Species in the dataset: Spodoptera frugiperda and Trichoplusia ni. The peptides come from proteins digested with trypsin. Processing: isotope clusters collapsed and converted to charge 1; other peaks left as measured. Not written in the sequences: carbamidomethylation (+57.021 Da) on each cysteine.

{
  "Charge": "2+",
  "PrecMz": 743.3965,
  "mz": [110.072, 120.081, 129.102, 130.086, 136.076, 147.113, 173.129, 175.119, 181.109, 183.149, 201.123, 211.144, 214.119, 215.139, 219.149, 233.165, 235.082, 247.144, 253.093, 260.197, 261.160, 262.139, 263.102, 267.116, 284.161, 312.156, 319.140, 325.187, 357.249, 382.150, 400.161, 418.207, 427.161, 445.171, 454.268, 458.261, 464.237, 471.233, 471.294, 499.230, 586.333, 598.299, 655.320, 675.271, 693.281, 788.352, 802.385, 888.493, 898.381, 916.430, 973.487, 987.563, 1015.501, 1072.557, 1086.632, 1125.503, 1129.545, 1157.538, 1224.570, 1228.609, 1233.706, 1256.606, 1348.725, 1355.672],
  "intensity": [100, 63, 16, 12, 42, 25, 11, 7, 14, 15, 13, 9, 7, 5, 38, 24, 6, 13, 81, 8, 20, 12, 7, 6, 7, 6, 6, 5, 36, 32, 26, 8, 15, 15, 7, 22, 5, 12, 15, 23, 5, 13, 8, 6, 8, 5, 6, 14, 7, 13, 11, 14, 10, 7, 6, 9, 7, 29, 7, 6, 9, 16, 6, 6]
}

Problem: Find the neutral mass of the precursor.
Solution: The expression (m/z − 1.00728) × 2 evaluates to 1484.778 Da.

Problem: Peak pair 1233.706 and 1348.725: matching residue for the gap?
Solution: Between the peaks lies a gap of 115.019, matching aspartate (D), for which the residue mass is 115.027.

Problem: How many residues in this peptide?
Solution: 13 residues.

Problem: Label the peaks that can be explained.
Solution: 147.113: y1 | 260.197: y2 | 357.249: y3 | 471.294: y4 | 888.493: y8 | 987.563: y9 | 1086.632: y10 | 1233.706: y11 | 1348.725: y12 | 253.093: b2 | 400.161: b3 | 499.230: b4 | 598.299: b5 | 655.320: b6 | 802.385: b7 | 916.430: b8 | 1015.501: b9 | 1129.545: b10 | 129.102: y1-H2O | 130.086: y1-NH3 | 454.268: y4-NH3 | 235.082: b2-H2O | 382.150: b3-H2O | 471.233: a4 | 183.149: int(PL-CO) | 211.144: int(PL) | 214.119: int(NV) | 219.149: int(FV-CO) | 247.144: int(FV) | 263.102: int(DF) | 319.140: int(GFN) | 325.187: int(NPL) | 418.207: int(VGFN) | 110.072: immonium H | 120.081: immonium F

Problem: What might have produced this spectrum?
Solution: {"HDFVVGFNVNPLK": "99%"}

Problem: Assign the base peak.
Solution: The peak at m/z 110.072 is the ion immonium H, which here means the immonium ion of histidine.